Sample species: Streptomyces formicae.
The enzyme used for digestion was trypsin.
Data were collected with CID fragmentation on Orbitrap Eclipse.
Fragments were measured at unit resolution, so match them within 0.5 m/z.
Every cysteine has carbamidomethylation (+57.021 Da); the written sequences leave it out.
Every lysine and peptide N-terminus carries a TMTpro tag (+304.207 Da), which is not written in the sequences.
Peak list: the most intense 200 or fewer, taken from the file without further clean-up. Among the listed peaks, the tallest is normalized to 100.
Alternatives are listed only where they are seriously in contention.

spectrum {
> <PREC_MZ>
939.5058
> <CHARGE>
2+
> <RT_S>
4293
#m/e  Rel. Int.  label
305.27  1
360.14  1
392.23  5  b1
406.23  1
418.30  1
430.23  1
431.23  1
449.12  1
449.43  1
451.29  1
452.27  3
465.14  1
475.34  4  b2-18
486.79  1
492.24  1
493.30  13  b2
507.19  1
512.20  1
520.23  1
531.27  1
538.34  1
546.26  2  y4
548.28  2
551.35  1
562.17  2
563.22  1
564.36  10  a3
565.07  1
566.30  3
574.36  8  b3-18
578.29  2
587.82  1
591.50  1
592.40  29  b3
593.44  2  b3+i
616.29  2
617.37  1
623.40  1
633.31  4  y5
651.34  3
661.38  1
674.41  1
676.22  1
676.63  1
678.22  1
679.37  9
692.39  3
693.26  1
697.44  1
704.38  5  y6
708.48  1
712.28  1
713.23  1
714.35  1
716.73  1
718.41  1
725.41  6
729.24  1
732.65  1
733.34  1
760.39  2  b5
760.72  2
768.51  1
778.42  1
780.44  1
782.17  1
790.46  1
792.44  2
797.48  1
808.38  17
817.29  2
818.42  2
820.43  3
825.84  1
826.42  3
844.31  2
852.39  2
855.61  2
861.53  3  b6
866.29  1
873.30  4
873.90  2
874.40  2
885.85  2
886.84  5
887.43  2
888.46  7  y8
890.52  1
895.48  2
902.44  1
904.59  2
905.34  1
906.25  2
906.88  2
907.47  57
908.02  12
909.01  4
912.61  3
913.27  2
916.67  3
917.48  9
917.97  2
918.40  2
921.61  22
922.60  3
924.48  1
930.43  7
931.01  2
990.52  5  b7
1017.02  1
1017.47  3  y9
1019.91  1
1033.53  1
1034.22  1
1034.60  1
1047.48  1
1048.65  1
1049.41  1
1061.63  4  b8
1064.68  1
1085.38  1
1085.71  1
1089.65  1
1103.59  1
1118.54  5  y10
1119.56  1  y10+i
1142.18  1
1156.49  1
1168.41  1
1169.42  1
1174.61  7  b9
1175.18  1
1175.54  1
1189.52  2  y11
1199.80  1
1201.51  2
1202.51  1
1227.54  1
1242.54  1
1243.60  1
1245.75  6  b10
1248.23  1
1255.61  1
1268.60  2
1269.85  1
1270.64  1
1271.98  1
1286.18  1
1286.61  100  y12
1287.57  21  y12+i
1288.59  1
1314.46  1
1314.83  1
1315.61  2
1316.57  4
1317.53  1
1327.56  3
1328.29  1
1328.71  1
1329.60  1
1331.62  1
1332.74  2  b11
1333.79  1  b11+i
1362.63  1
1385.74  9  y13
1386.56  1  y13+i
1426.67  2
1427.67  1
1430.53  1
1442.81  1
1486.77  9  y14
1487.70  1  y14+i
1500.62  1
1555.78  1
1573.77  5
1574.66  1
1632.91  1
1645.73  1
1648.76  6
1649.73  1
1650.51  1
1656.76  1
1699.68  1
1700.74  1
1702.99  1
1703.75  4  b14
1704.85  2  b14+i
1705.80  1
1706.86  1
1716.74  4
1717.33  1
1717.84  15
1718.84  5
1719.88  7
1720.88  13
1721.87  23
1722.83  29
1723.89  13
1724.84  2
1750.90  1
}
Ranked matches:
1. STVPATEAIASWNAR [confident, 99%]
Mass error: +0.1 ppm
Bonds covered: 12 of 14
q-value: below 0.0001
Protein match: Peptidase C39-like domain-containing protein (KY5_1182c, A0A291Q361)
Residues: 103-117
Stretches of unproven order: W12-A14